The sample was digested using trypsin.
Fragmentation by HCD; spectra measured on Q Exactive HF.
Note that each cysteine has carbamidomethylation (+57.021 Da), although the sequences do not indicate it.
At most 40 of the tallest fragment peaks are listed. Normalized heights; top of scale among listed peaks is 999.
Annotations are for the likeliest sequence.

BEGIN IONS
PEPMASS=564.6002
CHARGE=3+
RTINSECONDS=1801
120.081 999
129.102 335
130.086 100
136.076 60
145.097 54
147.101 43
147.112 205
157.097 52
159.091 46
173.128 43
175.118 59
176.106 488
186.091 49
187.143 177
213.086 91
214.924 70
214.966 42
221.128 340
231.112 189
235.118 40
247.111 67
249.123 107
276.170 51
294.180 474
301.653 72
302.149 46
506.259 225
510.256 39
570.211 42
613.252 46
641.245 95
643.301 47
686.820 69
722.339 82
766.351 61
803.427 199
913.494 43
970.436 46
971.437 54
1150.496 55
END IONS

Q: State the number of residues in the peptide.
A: 15 residues in total.

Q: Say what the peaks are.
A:
| m/z | ion |
|---|---|
| 147.112 | y1 |
| 294.180 | y2 |
| 506.259 | y4 |
| 803.427 | y7 |
| 643.301 | y11²⁺ |
| 686.820 | y12²⁺ |
| 722.339 | y13²⁺ |
| 249.123 | b2 |
| 129.102 | y1-H2O |
| 130.086 | y1-NH3 |
| 276.170 | y2-H2O |
| 231.112 | b2-H2O |
| 302.149 | b3-H2O |
| 221.128 | a2 |
| 213.086 | int PD |
| 235.118 | int HP |
| 510.256 | int PSLPD |
| 120.081 | immonium F |

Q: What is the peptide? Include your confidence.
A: {"FTASCGQHPSLPDFK": 0.99}

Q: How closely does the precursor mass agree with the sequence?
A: Using the theoretical m/z of 564.5997, one obtains an error of +0.8 ppm.

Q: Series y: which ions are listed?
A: y1, y2, y4, y7, y11, y12 and y13.